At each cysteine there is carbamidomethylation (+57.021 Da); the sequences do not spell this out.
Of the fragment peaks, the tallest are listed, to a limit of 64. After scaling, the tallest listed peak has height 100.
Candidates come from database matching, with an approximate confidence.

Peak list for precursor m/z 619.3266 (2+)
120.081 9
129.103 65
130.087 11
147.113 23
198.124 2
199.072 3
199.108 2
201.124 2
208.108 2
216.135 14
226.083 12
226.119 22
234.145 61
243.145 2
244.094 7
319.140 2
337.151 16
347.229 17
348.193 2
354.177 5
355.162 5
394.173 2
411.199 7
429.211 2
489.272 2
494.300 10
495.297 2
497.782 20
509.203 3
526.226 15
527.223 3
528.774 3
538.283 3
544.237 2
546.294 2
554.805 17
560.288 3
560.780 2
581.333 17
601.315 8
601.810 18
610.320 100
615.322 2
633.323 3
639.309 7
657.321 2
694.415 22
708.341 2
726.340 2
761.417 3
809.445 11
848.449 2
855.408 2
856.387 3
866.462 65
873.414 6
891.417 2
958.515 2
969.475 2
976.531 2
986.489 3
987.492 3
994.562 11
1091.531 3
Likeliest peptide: ENKGDLSFLSK
ID confidence: confident, 99%
Modifications: none
Calculated monoisotopic mass: 1236.6350 Da
Precursor error: +2.9 ppm
Matched intensity: 83%
Neutral mass: 1236.639 Da
Order taken from the database: none
Fragment matches: 120.081 is imm. F, 129.103 is y1-H2O, 130.087 is y1-NH3, 147.113 is y1, 201.124 is internal LS, 216.135 is y2-H2O, 226.083 is b2-H2O, 234.145 is y2, 243.145 is internal NK, 244.094 is b2, 347.229 is y3, 348.193 is internal LSF, 354.177 is b3-H2O, 355.162 is b3-NH3, 411.199 is b4-H2O, 429.211 is b4, 489.272 is y9-NH3^2, 494.300 is y4, 497.782 is y9^2, 526.226 is b5-H2O, 544.237 is b5, 546.294 is y10-NH3^2, 554.805 is y10^2, 581.333 is y5, 610.320 is p-H2O^2, 639.309 is b6-H2O, 657.321 is b6, 694.415 is y6, 726.340 is b7-H2O, 809.445 is y7, 848.449 is y8-H2O, 866.462 is y8, 873.414 is b8-H2O, 891.417 is b8, 986.489 is b9-H2O, 987.492 is b9-H2O isotope, 994.562 is y9, 1091.531 is b10

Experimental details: The sample was taken from Homo sapiens. Precursor fragmentation: HCD.